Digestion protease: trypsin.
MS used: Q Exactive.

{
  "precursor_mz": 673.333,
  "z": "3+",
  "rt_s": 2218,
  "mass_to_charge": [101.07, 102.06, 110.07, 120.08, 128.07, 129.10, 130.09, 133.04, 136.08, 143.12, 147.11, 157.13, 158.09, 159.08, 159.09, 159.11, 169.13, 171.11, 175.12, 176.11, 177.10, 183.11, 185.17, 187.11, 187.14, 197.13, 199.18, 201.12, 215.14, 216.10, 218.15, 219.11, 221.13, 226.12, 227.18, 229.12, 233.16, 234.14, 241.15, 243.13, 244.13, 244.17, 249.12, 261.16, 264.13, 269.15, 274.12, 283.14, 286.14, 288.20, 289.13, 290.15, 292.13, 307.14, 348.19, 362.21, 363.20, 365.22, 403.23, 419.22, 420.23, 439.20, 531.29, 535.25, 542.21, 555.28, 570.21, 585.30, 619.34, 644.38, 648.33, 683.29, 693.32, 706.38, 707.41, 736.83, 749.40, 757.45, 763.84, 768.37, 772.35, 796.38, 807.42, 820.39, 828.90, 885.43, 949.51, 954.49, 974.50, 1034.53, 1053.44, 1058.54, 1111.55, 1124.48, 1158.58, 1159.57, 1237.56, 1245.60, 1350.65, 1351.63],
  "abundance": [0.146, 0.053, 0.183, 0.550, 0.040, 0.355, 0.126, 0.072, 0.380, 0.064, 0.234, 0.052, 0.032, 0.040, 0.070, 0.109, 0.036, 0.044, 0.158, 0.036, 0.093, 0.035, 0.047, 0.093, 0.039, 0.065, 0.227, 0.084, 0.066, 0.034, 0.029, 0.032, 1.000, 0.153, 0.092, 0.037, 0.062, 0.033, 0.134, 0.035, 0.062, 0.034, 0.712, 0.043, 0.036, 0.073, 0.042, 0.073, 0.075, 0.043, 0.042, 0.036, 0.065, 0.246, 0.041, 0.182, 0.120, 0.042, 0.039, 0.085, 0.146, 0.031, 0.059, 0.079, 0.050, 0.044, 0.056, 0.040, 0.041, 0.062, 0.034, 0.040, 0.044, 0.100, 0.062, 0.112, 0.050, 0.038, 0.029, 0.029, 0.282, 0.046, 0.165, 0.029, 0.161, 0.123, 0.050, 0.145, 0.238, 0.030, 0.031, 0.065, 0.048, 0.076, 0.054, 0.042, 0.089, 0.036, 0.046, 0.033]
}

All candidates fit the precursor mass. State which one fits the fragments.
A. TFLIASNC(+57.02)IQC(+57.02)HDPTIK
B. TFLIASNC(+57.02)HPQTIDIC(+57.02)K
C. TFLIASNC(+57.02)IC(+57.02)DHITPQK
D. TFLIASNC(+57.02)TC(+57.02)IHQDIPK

B (TFLIASNC(+57.02)HPQTIDIC(+57.02)K).

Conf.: 99%
Assignments: 101.07 is imm. Q, 110.07 is imm. H, 120.08 is imm. F, 129.10 is y1-H2O, 130.09 is y1-NH3, 133.04 is imm. C(cam), 147.11 is y1, 159.08 is int(AS), 187.14 is int(TI-CO), 197.13 is int(TI-H2O), 199.18 is int(LI-CO), 201.12 is int(ID-CO), 215.14 is int(TI), 221.13 is a2, 226.12 is int(PQ), 227.18 is int(LI), 229.12 is int(ID), 233.16 is int(FL-CO), 249.12 is b2, 261.16 is int(FL), 274.12 is int(IC(+57.02)), 289.13 is y2-H2O, 307.14 is y2, 362.21 is b3, 420.23 is y3, 535.25 is y4, 555.28 is int(PQTID), 648.33 is y5, 693.32 is y11^2, 736.83 is y12^2, 763.84 is y13-NH3^2, 772.35 is y13^2, 820.39 is y14-NH3^2, 828.90 is y14^2, 885.43 is y15^2, 974.50 is y8, 1111.55 is y9